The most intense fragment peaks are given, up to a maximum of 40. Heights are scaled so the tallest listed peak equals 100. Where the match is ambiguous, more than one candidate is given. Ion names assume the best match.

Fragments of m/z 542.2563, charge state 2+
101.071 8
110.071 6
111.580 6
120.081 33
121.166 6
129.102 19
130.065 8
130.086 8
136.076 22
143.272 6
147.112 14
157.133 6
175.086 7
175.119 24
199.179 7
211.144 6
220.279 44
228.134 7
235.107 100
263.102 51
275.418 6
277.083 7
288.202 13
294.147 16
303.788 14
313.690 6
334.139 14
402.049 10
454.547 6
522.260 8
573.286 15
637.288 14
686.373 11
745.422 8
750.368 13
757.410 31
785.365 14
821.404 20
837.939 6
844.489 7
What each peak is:
235.11 → a2
263.10 → b2
120.08 → immonium F
757.41 → y7-CH4SO
821.40 → y7
129.10 → y1-H2O
294.15 → y2
573.29 → y5-CH4SO
637.29 → y5
334.14 → b3
147.11 → y1
750.37 → y6
686.37 → y6-CH4SO
522.26 → y4
130.09 → y1-NH3
277.08 → int. EM[Oxidation]
Sequence: DFALDVEM[Oxidation]K
Match confidence: very high, 99%
Elemental formula: C47H74N10O17S | Calculated mass: 1082.4954 Da | Error: +2.4 ppm | Explained intensity: 60% | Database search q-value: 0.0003 | Protein: Fibulin-2 (FBLN2, P98095) | Species: Homo sapiens

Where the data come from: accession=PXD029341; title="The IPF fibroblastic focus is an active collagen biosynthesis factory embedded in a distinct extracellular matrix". Source species: Homo sapiens. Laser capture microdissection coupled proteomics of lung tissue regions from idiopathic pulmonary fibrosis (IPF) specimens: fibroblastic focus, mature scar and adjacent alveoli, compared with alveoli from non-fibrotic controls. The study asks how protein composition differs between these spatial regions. The sample: material: lung tissue, laser capture microdissected; clinical group: idiopathic pulmonary fibrosis. Protein cleavage by trypsin. Spectra from Q Exactive HF, fragmentation method HCD.